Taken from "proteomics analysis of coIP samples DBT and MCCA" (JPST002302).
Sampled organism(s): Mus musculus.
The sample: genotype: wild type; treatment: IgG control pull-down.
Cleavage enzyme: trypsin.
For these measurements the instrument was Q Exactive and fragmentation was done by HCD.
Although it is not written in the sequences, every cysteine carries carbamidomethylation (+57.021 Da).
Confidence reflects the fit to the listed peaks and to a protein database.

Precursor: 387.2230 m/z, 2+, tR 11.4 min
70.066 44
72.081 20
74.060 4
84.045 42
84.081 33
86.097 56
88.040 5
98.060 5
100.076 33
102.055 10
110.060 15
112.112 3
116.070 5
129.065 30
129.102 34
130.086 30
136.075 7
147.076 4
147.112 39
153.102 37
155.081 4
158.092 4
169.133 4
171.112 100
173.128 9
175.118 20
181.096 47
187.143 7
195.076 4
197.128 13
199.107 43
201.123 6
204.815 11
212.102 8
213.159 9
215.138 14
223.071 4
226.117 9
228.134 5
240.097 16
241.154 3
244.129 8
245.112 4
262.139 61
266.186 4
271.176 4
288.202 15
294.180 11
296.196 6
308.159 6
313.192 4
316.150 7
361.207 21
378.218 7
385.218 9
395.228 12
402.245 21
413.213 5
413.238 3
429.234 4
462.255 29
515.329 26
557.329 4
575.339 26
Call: [+26.0157]-ATLTVDK [tentative]; PTLTVDK [speculative]
The evidence is split between these peptides.
Neutral mass: 772.431 Da
Peak assignments (best match):
| m/z | ion |
|---|---|
| 171.11 | a2 |
| 262.14 | y2 |
| 86.10 | imm L/I |
| 181.10 | b2-H2O |
| 70.07 | a1 |
| 199.11 | b2 |
| 147.11 | y1 |
| 129.10 | y1-H2O |
| 84.08 | imm K-NH3 |
| 130.09 | y1-NH3 |
| 462.26 | y4 |
| 575.34 | y5 |
| 361.21 | y3 |
| 72.08 | imm V |
| 215.14 | internal-TL |
| 197.13 | internal-TL-H2O |
| 395.23 | b4-H2O |
| 294.18 | b3-H2O |
| 173.13 | internal-TV-CO |
| 244.13 | y2-H2O |
| 187.14 | internal-TL-CO |
| 316.15 | internal-TVD |
| 378.22 | precursor-H2O++ |
| 201.12 | internal-TV |
| 98.06 | b1 |
| 88.04 | imm D |
| 557.33 | y5-H2O |
| 429.23 | internal-LTVD |
| 245.11 | y2-NH3 |
| 74.06 | imm T |
| 413.24 | b4 |